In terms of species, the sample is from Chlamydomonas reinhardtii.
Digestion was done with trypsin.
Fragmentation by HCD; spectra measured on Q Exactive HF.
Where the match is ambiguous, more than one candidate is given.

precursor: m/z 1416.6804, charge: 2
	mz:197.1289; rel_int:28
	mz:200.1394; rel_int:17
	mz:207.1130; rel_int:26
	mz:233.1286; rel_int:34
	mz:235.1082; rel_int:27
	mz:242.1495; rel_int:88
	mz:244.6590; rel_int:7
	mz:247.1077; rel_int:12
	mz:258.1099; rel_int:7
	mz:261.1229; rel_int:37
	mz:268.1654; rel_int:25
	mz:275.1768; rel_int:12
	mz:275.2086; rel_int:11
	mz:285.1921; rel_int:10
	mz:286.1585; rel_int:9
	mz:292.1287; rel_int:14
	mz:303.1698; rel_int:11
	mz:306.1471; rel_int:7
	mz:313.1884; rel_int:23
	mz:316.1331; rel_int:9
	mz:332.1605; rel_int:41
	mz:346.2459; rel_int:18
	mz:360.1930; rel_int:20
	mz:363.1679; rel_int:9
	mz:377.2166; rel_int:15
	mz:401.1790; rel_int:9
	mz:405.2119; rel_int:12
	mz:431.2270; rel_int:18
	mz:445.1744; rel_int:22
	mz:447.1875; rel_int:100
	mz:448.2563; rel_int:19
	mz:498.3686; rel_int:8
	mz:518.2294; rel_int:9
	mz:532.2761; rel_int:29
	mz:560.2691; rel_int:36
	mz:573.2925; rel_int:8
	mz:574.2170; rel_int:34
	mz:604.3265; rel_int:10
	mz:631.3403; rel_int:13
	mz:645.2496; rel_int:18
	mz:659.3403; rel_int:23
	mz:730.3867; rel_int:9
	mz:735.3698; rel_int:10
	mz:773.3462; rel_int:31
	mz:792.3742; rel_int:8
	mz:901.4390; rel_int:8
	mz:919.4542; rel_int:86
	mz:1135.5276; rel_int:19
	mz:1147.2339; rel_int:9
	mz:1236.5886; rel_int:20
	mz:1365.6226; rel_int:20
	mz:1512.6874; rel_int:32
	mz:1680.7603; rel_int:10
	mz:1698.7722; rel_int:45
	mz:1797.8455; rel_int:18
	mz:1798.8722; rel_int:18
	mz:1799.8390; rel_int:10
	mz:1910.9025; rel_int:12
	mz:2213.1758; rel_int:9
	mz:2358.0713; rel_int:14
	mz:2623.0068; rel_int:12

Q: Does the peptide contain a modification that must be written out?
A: Modifications to report: none.

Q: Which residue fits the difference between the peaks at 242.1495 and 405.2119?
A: Taking the difference yields 163.0624, in agreement with tyrosine (Y), residue mass 163.0633.

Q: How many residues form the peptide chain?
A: It contains 25 residues.

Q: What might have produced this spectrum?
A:
1) GLAYAPYADLVWFETSEPSMEEAKK (confident)

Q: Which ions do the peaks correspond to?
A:
242.15,b3
275.21,y2
306.15,internal-AYA
316.13,internal-PSM
332.16,internal-YAP
346.25,y3
377.22,a4
405.21,b4
445.17,internal-EPSM
447.19,internal-PYAD
560.27,internal-PYADL
573.29,b6
574.22,internal-PSMEE
604.33,y5
645.25,internal-PSMEEA
659.34,internal-PYADLV
735.37,y6
901.44,y8-H2O
919.45,y8
1135.53,y10
1236.59,y11
1365.62,y12
1512.69,y13
1680.76,y14-H2O
1698.77,y14
1797.85,y15
1910.90,y16
2358.07,b21

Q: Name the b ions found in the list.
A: b3, b4, b6 and b21.

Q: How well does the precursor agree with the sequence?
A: The deviation from the calculated m/z of 1416.6755 is +3.5 ppm.

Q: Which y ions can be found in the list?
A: y2, y3, y5, y6, y8, y10, y11, y12, y13, y14, y15 and y16.

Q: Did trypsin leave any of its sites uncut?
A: 1 skipped, after K24.